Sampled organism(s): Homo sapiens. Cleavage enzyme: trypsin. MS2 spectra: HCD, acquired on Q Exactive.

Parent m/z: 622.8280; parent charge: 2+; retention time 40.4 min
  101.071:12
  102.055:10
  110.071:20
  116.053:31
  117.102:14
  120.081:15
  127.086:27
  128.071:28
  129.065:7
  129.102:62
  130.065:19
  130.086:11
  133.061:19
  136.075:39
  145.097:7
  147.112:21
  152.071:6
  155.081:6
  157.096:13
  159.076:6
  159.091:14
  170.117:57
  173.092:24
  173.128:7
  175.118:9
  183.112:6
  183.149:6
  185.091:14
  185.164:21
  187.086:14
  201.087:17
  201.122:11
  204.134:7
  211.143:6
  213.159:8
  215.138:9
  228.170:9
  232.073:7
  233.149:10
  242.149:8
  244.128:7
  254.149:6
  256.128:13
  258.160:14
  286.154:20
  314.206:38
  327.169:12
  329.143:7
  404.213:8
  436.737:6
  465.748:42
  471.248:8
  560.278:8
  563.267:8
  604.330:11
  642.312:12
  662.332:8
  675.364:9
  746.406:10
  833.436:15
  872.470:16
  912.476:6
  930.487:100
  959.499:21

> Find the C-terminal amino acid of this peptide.
Residue: lysine (K).

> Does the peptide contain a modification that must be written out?
No, none.

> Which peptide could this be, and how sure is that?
{"VWSPLVTEEGK": "99%"}

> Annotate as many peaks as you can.
102.055: immonium E, 129.102: y1-H2O, 130.086: y1-NH3, 147.112: y1, 159.091: immonium W, 204.134: y2, 258.160: a2, 286.154: b2, 436.737: y8++, 471.248: y9-H2O++, 563.267: y5, 662.332: y6, 872.470: y8, 912.476: b8, 959.499: y9